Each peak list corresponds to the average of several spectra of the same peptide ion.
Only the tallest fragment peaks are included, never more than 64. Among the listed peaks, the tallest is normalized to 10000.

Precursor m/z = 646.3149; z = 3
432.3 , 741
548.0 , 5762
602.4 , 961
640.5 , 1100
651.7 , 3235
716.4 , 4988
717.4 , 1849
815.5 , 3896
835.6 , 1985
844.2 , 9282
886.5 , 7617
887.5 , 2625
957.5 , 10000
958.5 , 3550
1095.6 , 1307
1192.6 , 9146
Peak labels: 716.4: y5, 815.5: y6 +V, 886.5: y7 +A, 957.5: y8 +A, 548.0: y9^2 +H, 844.2: y15^2, 602.4: b12-H2O^2, 640.5: parent-H2O^3, 717.4: y5 13C, 887.5: y7 13C, 958.5: y8 13C
What it could be:
  SYGNVPQPHAAVYYSQR: high
Modified residues: none; Molecular formula: C87H125N25O26; Calculated monoisotopic mass: 1935.9228 Da; Cleavages seen: 6 of 16; Residues the ladder does not order: S1-Y2, G3-P8, Y13-R17

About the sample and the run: Sampled organism(s): Zea mays. Note that fragmentation was by HCD. Fragment tolerance: 0.5 m/z.